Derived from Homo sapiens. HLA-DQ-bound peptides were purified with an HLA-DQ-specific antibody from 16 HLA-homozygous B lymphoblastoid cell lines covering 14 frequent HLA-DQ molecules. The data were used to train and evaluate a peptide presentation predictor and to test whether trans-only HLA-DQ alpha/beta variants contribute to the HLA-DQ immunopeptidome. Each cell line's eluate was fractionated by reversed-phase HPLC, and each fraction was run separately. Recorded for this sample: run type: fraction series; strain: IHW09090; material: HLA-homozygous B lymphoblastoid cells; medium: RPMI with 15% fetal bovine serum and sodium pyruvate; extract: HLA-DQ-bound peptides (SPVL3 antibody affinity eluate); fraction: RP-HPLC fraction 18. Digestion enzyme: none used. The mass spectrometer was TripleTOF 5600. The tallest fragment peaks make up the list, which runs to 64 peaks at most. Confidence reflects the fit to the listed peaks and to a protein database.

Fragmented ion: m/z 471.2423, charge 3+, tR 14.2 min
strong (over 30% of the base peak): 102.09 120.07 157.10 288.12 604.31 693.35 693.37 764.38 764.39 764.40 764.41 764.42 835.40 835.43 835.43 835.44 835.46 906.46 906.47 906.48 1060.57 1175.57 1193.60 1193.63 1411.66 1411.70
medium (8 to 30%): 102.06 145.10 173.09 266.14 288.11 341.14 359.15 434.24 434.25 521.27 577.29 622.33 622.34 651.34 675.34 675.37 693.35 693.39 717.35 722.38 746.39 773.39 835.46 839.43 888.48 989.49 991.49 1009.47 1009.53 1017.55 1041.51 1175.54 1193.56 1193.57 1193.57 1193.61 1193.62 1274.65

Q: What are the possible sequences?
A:
1. SPPPAATAAAATADVT, confident

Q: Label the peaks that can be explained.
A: y1 120.07 | a2 157.10 | internal TAD 288.12 | b6 521.27 | y6 577.29 | b7-H2O 604.31 | b7 622.33 | b8-H2O 675.34 | b8 693.35 | b9-H2O 746.39 | b9 764.40 | b10 835.43 | b11 906.47 | b12-H2O 989.49 | b14-H2O 1175.57 | b14 1193.57 | b15-H2O 1274.65

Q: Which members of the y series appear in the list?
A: y1 and y6.

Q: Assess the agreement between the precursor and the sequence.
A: Error in ppm: +4.2 (calculated m/z 471.2403).

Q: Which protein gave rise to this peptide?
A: Signal transducing adapter molecule 1 (STAM, Q92783), residues 481 to 496.